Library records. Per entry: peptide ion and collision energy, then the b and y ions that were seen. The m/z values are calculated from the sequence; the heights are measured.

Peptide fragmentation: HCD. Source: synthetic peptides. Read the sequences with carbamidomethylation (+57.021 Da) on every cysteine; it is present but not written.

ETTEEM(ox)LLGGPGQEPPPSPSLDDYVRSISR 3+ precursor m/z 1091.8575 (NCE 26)
-----
m/z: 175.119 Int.: 1 [y1]
m/z: 231.098 Int.: 1 [b2]
m/z: 309.688 Int.: 2 [y5(2+)]
m/z: 440.754 Int.: 2 [y7(2+)]
m/z: 461.188 Int.: 2 [b4]
m/z: 498.267 Int.: 2 [y8(2+)]
m/z: 555.781 Int.: 2 [y9(2+)]
m/z: 590.230 Int.: 2 [b5]
m/z: 612.323 Int.: 2 [y10(2+)]
m/z: 704.365 Int.: 26 [y12(2+)]
m/z: 737.266 Int.: 3 [b6]
m/z: 747.881 Int.: 4 [y13(2+)]
m/z: 796.407 Int.: 13 [y14(2+)]
m/z: 844.934 Int.: 15 [y15(2+)]
m/z: 850.350 Int.: 5 [b7]
m/z: 880.500 Int.: 3 [y7]
m/z: 893.460 Int.: 100 [y16(2+)]
m/z: 957.981 Int.: 9 [y17(2+)]
m/z: 963.434 Int.: 5 [b8]
m/z: 995.527 Int.: 2 [y8]
m/z: 1020.455 Int.: 3 [b9]
m/z: 1022.011 Int.: 2 [y18(2+)]
m/z: 1050.521 Int.: 2 [y19(2+)]
m/z: 1077.477 Int.: 3 [b10]
m/z: 1099.048 Int.: 25 [y20(2+)]
m/z: 1127.559 Int.: 22 [y21(2+)]
m/z: 1156.069 Int.: 69 [y22(2+)]
m/z: 1212.611 Int.: 24 [y23(2+)]
m/z: 1269.153 Int.: 9 [y24(2+)]
m/z: 1310.670 Int.: 2 [y11]
m/z: 1342.671 Int.: 6 [y25(2+)]
m/z: 1407.192 Int.: 3 [y26(2+)]
m/z: 1471.714 Int.: 2 [y27(2+)]
m/z: 1488.652 Int.: 4 [b14]
m/z: 1522.238 Int.: 2 [y28(2+)]
-----

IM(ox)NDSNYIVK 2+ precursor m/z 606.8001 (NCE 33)
-----
m/z: 147.113 Int.: 60 [y1]
m/z: 246.181 Int.: 62 [y2]
m/z: 261.127 Int.: 44 [b2]
m/z: 359.265 Int.: 29 [y3]
m/z: 375.170 Int.: 6 [b3]
m/z: 490.197 Int.: 7 [b4]
m/z: 522.329 Int.: 21 [y4]
m/z: 550.258 Int.: 18 [y9(2+)]
m/z: 636.372 Int.: 14 [y5]
m/z: 691.272 Int.: 11 [b6]
m/z: 723.404 Int.: 43 [y6]
m/z: 838.430 Int.: 33 [y7]
m/z: 854.335 Int.: 12 [b7]
m/z: 952.473 Int.: 100 [y8]
m/z: 1099.509 Int.: 20 [y9]
-----

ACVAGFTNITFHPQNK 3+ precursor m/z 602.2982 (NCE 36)
-----
m/z: 147.113 Int.: 15 [y1]
m/z: 232.075 Int.: 84 [b2]
m/z: 261.156 Int.: 23 [y2]
m/z: 331.143 Int.: 20 [b3]
m/z: 389.214 Int.: 8 [y3]
m/z: 402.181 Int.: 5 [b4]
m/z: 486.267 Int.: 100 [y4]
m/z: 623.326 Int.: 17 [y5]
m/z: 770.394 Int.: 14 [y6]
m/z: 871.442 Int.: 37 [y7]
m/z: 984.526 Int.: 11 [y8]
m/z: 1098.569 Int.: 12 [y9]
m/z: 1199.617 Int.: 11 [y10]
-----

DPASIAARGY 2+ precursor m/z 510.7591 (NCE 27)
-----
m/z: 182.081 Int.: 2 [y1]
m/z: 213.087 Int.: 31 [b2]
m/z: 239.103 Int.: 2 [y2]
m/z: 284.124 Int.: 41 [b3]
m/z: 325.685 Int.: 1 [y6(2+)]
m/z: 371.156 Int.: 25 [b4]
m/z: 391.711 Int.: 2 [b8(2+)]
m/z: 395.204 Int.: 5 [y3]
m/z: 420.222 Int.: 1 [b9(2+)]
m/z: 453.246 Int.: 23 [y9(2+)]
m/z: 466.241 Int.: 39 [y4]
m/z: 484.240 Int.: 5 [b5]
m/z: 537.278 Int.: 91 [y5]
m/z: 555.277 Int.: 6 [b6]
m/z: 650.362 Int.: 57 [y6]
m/z: 737.394 Int.: 100 [y7]
m/z: 782.416 Int.: 2 [b8]
m/z: 808.431 Int.: 46 [y8]
m/z: 839.437 Int.: 1 [b9]
-----

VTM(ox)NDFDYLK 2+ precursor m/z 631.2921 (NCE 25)
-----
m/z: 147.113 Int.: 17 [y1]
m/z: 201.123 Int.: 27 [b2]
m/z: 260.197 Int.: 10 [y2]
m/z: 348.159 Int.: 3 [b3]
m/z: 423.260 Int.: 13 [y3]
m/z: 462.202 Int.: 2 [b4]
m/z: 531.234 Int.: 48 [y8(2+)]
m/z: 538.287 Int.: 8 [y4]
m/z: 577.229 Int.: 3 [b5]
m/z: 581.758 Int.: 100 [y9(2+)]
m/z: 685.356 Int.: 13 [y5]
m/z: 800.383 Int.: 10 [y6]
m/z: 839.324 Int.: 2 [b7]
m/z: 914.425 Int.: 36 [y7]
m/z: 1002.387 Int.: 1 [b8]
m/z: 1061.461 Int.: 35 [y8]
m/z: 1115.471 Int.: 1 [b9]
m/z: 1162.509 Int.: 9 [y9]
-----

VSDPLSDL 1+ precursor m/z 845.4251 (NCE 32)
-----
m/z: 187.108 Int.: 3 [b2]
m/z: 247.129 Int.: 4 [y2]
m/z: 302.135 Int.: 22 [b3]
m/z: 334.161 Int.: 6 [y3]
m/z: 399.187 Int.: 31 [b4]
m/z: 447.245 Int.: 5 [y4]
m/z: 512.271 Int.: 31 [b5]
m/z: 544.298 Int.: 100 [y5]
m/z: 599.304 Int.: 17 [b6]
m/z: 659.325 Int.: 6 [y6]
m/z: 714.330 Int.: 9 [b7]
-----

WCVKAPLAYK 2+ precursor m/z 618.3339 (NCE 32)
-----
m/z: 147.113 Int.: 70 [y1]
m/z: 310.176 Int.: 59 [y2]
m/z: 347.117 Int.: 92 [b2]
m/z: 381.213 Int.: 21 [y3]
m/z: 395.745 Int.: 4 [y7(2+)]
m/z: 446.186 Int.: 15 [b3]
m/z: 463.749 Int.: 5 [b8(2+)]
m/z: 494.297 Int.: 5 [y4]
m/z: 525.294 Int.: 82 [y9(2+)]
m/z: 591.350 Int.: 74 [y5]
m/z: 645.318 Int.: 20 [b5]
m/z: 662.387 Int.: 67 [y6]
m/z: 790.482 Int.: 80 [y7]
m/z: 855.455 Int.: 11 [b7]
m/z: 889.551 Int.: 100 [y8]
m/z: 926.492 Int.: 30 [b8]
m/z: 1049.581 Int.: 34 [y9]
m/z: 1089.555 Int.: 10 [b9]
-----